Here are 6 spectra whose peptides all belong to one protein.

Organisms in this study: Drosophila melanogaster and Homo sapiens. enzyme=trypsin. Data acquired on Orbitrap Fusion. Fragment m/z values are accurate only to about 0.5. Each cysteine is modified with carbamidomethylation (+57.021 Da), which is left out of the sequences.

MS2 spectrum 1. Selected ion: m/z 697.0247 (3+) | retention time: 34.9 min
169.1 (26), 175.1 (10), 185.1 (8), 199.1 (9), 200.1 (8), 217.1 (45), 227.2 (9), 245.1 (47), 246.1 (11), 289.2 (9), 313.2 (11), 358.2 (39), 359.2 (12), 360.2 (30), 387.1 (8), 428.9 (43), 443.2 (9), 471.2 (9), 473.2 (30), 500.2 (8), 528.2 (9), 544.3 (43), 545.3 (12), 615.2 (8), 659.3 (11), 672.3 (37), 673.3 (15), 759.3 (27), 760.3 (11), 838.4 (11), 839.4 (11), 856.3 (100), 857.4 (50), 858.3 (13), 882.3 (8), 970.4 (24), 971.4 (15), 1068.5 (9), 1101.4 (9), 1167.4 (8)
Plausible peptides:
* LMLLMGLSEMNPSQALANR, very strong
Peak assignments: y1 at 175.1, a2 at 217.1, b2 at 245.1, y2 at 289.2, b3 at 358.2, b3 iso1 at 359.2, y3 at 360.2, b7^2+ at 387.1, y8^2+ at 428.9, b4 at 471.2, y4 at 473.2, y5 at 544.3, y5 iso1 at 545.3, b6 or y12^2+ at 659.3, y6 at 672.3, y6 iso1 at 673.3, y7 at 759.3, y7 iso1 at 760.3, y8-18 at 838.4, y8 at 856.3, y8 iso1 at 857.4, y9 at 970.4, y9 iso1 at 971.4, y10 at 1101.4

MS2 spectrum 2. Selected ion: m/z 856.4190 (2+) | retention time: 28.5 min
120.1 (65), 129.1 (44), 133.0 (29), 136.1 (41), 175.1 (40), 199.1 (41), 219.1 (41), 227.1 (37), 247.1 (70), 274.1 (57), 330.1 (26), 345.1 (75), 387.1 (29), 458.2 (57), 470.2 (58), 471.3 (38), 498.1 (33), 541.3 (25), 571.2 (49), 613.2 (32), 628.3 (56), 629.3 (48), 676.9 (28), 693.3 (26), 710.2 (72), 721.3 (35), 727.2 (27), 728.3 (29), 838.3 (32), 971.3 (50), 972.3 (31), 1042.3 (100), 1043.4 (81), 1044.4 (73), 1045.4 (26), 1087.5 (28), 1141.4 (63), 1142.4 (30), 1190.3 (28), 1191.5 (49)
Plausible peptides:
* IICALVANFPDCYR, very strong
Peak assignments: imm. F at 120.1, imm. Y at 136.1, y1 at 175.1, a2 at 199.1, b2 at 227.1, b3 at 387.1, b4 at 458.2, y3 at 498.1, y9^2+ or b5 at 571.2, y4 at 613.2, y5-17 at 693.3, y5 at 710.2, y7 at 971.3, y7 iso1 at 972.3, y8 at 1042.3, y8 iso1 at 1043.4, y9 at 1141.4, y9 iso1 at 1142.4

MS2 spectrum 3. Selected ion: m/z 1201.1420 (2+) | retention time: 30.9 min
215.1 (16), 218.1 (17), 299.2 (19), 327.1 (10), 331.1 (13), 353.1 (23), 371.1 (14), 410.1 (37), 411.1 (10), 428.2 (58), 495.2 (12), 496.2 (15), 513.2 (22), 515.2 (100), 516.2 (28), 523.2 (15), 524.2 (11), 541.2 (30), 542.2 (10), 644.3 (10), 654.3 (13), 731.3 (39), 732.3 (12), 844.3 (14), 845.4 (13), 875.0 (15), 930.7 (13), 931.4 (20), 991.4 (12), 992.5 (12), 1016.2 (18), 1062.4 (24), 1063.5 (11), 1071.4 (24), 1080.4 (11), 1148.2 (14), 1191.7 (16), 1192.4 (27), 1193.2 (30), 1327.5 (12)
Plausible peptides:
* EIQGIIGTYVHQAFISEPSLAK, very strong
Peak assignments: a2 at 215.1, y2 at 218.1, y3 at 331.1, b3-18 at 353.1, b3 at 371.1, b4-18 at 410.1, b4 at 428.2, a5 at 513.2, y5 at 515.2, y5 iso1 at 516.2, b5-18 at 523.2, b5 at 541.2, b5 iso1 at 542.2, y6 at 644.3, b6 at 654.3, y7 at 731.3, y7 iso1 at 732.3, y8 at 844.3, y9 at 991.4, y19^2+ at 1016.2, y10 at 1062.4, y10 iso1 at 1063.5, y20^2+ at 1080.4, y12 at 1327.5

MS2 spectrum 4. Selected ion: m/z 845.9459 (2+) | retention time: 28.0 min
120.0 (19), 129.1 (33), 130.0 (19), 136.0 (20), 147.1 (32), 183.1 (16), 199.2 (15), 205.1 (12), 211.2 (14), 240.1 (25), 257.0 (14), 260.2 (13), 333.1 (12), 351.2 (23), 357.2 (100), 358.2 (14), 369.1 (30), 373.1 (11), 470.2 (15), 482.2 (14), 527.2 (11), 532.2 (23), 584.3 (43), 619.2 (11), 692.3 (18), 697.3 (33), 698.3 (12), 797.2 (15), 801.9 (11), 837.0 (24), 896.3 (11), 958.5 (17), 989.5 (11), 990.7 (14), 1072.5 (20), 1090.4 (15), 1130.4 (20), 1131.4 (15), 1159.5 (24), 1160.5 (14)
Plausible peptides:
* [Gln->pyro-Glu]-QKEYSNNFLGGLPLK, very strong
Peak assignments: imm. F at 120.0, y1-18 at 129.1, imm. Y at 136.0, y1 at 147.1, b2 at 240.1, y2 at 260.2, b3-18 at 351.2, y3 at 357.2, y3 iso1 at 358.2, b3 at 369.1, y4 at 470.2, y5 at 527.2, b4 at 532.2, y6 at 584.3, b5 at 619.2, y7 at 697.3, y7 iso1 at 698.3, parent-18^2+ at 837.0, y9 at 958.5, y10 at 1072.5, b9-17 at 1090.4, y11 at 1159.5, y11 iso1 at 1160.5

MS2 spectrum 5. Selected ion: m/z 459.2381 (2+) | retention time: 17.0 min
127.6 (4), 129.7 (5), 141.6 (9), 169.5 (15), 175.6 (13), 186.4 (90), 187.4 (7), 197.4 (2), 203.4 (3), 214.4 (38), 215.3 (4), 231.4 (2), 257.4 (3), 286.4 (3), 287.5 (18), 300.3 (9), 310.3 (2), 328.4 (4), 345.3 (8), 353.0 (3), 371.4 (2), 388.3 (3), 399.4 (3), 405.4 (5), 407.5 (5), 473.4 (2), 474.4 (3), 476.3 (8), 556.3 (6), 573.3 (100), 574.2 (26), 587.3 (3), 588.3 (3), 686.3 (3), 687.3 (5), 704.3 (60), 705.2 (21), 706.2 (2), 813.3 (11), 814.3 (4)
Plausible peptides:
* NVMPAMVR, very strong
Peak assignments: a2 at 186.4, b2-17 at 197.4, b2 at 214.4, y2-17 at 257.4, y5^2+ at 287.5, b3-17 at 328.4, b3 at 345.3, y6^2+ at 353.0, y3-17 at 388.3, y3 at 405.4, y4 at 476.3, y5-17 at 556.3, y5 at 573.3, y5 iso1 at 574.2, y6 at 704.3, y6 iso1 at 705.2

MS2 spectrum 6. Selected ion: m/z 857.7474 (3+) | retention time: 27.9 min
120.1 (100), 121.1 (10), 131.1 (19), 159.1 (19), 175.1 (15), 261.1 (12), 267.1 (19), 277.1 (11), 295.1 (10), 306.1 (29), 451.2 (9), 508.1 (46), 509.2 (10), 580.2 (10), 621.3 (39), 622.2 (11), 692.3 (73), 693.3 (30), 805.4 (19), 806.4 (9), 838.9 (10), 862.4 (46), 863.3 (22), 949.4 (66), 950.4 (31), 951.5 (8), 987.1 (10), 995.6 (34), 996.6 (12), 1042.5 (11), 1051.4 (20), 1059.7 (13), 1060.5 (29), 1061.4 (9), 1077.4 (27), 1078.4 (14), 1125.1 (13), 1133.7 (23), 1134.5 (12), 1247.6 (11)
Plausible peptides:
* SAFFEGQQHEYGLQSGIALGFER, very strong
Peak assignments: imm. F at 120.1, a2 at 131.1, b2 at 159.1, y1 at 175.1, b3 at 306.1, y3 at 451.2, y4 at 508.1, y4 iso1 at 509.2, y5 at 621.3, y5 iso1 at 622.2, y6 at 692.3, y6 iso1 at 693.3, y7 at 805.4, y7 iso1 at 806.4, y15^2+ at 838.9, y8 at 862.4, y8 iso1 at 863.3, y9 at 949.4, y9 iso1 at 950.4, y18^2+ at 995.6, y10-17 or y19^2+ at 1060.5, y10 at 1077.4, y10 iso1 at 1078.4, y20^2+ at 1133.7, y12 at 1247.6

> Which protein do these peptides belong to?
Integrator complex subunit 2 (IntS2, Q9VX31, Drosophila melanogaster).

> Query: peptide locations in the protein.
SAFFEGQQHEYGLQSGIALGFER (99-121), IICALVANFPDCYR (196-209), LMLLMGLSEMNPSQALANR (230-248), QKEYSNNFLGGLPLK (638-652), EIQGIIGTYVHQAFISEPSLAK (913-934), NVMPAMVR (1023-1030).

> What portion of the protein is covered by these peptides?
9% (101 of 1105 residues).